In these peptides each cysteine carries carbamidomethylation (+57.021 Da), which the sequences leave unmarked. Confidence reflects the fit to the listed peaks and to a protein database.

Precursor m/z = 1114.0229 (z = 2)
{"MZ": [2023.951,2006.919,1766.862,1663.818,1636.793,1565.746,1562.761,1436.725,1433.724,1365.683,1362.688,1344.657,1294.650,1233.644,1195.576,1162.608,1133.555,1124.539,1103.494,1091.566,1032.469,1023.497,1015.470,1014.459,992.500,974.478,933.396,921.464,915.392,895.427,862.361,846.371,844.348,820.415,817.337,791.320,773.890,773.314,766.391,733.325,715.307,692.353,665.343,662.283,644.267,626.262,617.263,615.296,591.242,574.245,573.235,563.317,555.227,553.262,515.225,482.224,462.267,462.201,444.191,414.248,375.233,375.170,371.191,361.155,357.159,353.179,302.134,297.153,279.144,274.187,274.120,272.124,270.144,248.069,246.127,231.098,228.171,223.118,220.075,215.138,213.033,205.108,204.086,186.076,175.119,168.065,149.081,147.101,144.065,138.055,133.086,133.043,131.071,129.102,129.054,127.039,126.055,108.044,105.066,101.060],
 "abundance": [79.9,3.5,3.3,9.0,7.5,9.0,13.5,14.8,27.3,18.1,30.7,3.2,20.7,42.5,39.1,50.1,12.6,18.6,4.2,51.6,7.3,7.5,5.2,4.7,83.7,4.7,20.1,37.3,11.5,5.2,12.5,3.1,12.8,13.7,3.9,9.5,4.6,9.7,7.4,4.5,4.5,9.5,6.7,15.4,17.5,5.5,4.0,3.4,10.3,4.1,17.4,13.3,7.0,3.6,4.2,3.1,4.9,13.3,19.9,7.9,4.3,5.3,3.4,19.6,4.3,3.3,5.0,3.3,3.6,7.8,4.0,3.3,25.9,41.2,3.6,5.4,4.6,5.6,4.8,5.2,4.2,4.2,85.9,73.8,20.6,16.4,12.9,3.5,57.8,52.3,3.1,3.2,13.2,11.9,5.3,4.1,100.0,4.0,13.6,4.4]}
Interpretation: SCLTEAEAAVATQETSTVR plus O-linked sugar of composition HexNAc1 (+203.079 Da), site not determined (90%)
Interpreted peaks: Imm-C(cam) (133.04) | HexNAc fragment (138.06) | HexNAc fragment (144.07) | HexNAc-2H2O (168.07) | y1 (175.12) | HexNAc-H2O (186.08) | HexNAc (204.09) | int. LT (215.14) | a2 (220.08) | int. TE (231.10) | int. CL-CO (246.13) | b2 (248.07) | int. AEA (272.12) | int. CL (274.12) | y2 (274.19) | int. TEA (302.13) | int. CLT-H2O (357.16) | b3 (361.16) | int. EAAV (371.19) | int. CLT (375.17) | y3 (375.23) | b4-H2O (444.19) | b4 (462.20) | y4 (462.27) | y5 (563.32) | b5-H2O (573.24) | b5 (591.24) | b6-H2O (644.27) | b6 (662.28) | y6 (692.35) | b7-H2O (773.31) | b7 (791.32) | y7 (820.42) | b8-H2O (844.35) | b8 (862.36) | b9-H2O (915.39) | y8 (921.46) | b9 (933.40) | y9-H2O (974.48) | y9 (992.50) | b10-H2O (1014.46) | b10-H2O 13C (1015.47) | b10 (1032.47) | y10 (1091.57) | b11 (1103.49) | y11 (1162.61) | y12 (1233.64) | y13-H2O (1344.66) | y13 (1362.69) | y14 (1433.72) | y15 (1562.76) | y16 (1663.82) | Y0 (2023.95)

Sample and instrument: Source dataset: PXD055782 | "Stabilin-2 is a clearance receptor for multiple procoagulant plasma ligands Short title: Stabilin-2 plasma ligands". Sample: Homo sapiens. Conditions of this sample: material: cultured cells incubated with human plasma; treatment: human plasma and biotin (TurboID proximity labeling); extract: streptavidin pull-down of biotinylated proteins. The peptides result from digestion with trypsin. Mass spectrometer Q Exactive, fragmentation HCD.